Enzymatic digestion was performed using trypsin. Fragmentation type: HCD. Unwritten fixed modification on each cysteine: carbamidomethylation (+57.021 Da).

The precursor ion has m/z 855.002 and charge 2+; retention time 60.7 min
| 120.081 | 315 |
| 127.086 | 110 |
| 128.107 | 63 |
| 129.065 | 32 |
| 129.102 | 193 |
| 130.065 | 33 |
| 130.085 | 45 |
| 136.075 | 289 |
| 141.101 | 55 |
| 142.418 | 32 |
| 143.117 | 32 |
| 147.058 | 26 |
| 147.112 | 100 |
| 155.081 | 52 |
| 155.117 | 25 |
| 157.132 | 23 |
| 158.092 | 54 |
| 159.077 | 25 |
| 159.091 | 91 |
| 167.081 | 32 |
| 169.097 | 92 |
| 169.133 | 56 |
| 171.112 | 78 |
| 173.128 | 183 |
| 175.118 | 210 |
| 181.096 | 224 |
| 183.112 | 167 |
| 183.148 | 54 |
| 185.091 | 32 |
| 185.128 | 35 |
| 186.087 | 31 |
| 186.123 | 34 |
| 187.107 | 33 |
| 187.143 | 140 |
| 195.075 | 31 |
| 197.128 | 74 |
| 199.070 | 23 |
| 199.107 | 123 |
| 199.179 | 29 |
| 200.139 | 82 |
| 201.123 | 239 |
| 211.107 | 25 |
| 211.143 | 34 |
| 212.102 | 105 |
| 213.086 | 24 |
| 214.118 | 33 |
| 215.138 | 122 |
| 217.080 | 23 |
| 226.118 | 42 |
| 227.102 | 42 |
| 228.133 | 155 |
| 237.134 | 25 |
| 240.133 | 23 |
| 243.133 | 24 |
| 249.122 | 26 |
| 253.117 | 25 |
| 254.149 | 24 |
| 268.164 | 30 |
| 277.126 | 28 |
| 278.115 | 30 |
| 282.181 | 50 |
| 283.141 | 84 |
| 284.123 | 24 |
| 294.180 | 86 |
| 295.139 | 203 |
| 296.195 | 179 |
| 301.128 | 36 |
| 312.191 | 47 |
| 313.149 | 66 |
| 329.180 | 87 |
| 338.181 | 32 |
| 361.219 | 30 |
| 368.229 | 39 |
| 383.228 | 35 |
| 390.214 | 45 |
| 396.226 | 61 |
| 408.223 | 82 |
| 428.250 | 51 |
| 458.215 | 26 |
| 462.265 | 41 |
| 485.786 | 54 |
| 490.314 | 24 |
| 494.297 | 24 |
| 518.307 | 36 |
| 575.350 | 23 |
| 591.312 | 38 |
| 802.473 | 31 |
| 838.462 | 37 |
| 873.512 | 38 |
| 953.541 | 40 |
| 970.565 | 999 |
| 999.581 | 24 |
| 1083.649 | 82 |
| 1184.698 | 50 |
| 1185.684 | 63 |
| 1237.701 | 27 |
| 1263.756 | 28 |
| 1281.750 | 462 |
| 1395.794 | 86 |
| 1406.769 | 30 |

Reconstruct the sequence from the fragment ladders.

Neutral mass 1707.989 Da (precursor m/z 855.002, 2+).

y ions: C-terminus first, starting mass water plus a proton (19.018):
y1 175.118: +156.100 = R
y3 361.219: +186.101 = a gap consistent with S + V
y4 462.265: +101.046 = T
y5 575.350: +113.085 = L/I
y7 802.473: +227.123 = a gap consistent with A + R, or L/I + N, or Q + V
y8 873.512: +71.039 = A
y9 970.565: +97.053 = P
y10 1083.649: +113.084 = L/I
y11 1184.698: +101.049 = T
y12 1281.750: +97.052 = P
y13 1395.794: +114.044 = N
From the end of the y ladder to the whole peptide (MH+): 313.20 = unidentified residues

b fragments, read from the N-terminus, starting with one proton (1.007):
b2 201.123: +200.116 = a gap consistent with L/I + S, or T + V
b4 428.250: +227.127 = a gap consistent with A + R, or L/I + N, or Q + V

b 201.123 plus y 1395.794 differs from the neutral mass plus two protons by 113.09 = L/I

Result: [gap 200.116]LNPTLPA[gap 227.123]LT[gap 186.101]R, incomplete where a mass is shown. I and L are not distinguished.

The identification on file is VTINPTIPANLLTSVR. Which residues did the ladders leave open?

Gap 200.116 -> VT (200.116)
Gap 227.123 -> NL (227.127)
Gap 186.101 -> SV (186.100)
Total: 1707.988 Da calculated, 1707.989 Da from the precursor.

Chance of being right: 99%
Peaks accounted for: 175.118 y1, 361.219 y3, 462.265 y4, 575.350 y5, 802.473 y7, 873.512 y8, 970.565 y9, 485.786 y9^2, 1083.649 y10, 1184.698 y11, 1281.750 y12, 1395.794 y13, 201.123 b2, 428.250 b4, 158.092 y1-NH3, 953.541 y9-NH3, 183.112 b2-H2O, 296.195 b3-H2O, 173.128 a2, 282.181 IPA internal, 283.141 PAN internal, 294.180 PTI-H2O internal, 295.139 NPT-H2O internal, 312.191 PTI internal, 313.149 NPT internal, 329.180 TIN internal, 383.228 TIPA internal, 396.226 IPAN internal